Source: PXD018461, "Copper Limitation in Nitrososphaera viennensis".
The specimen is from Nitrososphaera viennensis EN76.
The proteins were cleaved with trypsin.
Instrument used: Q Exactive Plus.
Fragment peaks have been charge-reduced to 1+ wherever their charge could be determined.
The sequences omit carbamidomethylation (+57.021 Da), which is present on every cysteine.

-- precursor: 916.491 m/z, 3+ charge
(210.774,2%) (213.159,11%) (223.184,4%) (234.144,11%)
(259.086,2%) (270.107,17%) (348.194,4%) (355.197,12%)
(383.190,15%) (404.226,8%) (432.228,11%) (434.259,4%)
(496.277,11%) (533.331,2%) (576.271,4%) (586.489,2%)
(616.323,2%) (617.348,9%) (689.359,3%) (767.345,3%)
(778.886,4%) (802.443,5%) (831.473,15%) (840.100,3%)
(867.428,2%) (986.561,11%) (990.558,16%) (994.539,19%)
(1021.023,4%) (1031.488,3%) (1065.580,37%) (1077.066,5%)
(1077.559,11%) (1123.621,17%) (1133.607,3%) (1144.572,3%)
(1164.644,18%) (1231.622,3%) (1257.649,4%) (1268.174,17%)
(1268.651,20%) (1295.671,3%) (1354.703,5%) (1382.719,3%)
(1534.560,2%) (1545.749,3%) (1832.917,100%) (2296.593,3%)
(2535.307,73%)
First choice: VLPGDIISIRYTDQADASGNKVTVSK
Match confidence: probable, 90%
Formula: C119H199N33O41; Explained intensity: 36%; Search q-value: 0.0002; Protein: Uncharacterized protein (NVIE_016740, A0A060HS03); Residues: 932-957; Protein's organism: Nitrososphaera viennensis; Order taken from the database: V1-L2, P3-D5, I7-D16, A17-K21, T23-V24, S25-K26
Explained peaks: {"213.16": "b2", "234.14": "y2", "270.11": "internal PGD", "383.19": "internal LPGD", "434.26": "y4", "496.28": "internal PGDII", "533.33": "y5", "990.56": "y10", "1077.07": "y20^2+", "1077.56": "y20^2+ isotope", "1133.61": "y21^2+", "1257.65": "b24^2+", "1268.17": "y24^2+", "2535.31": "y24"}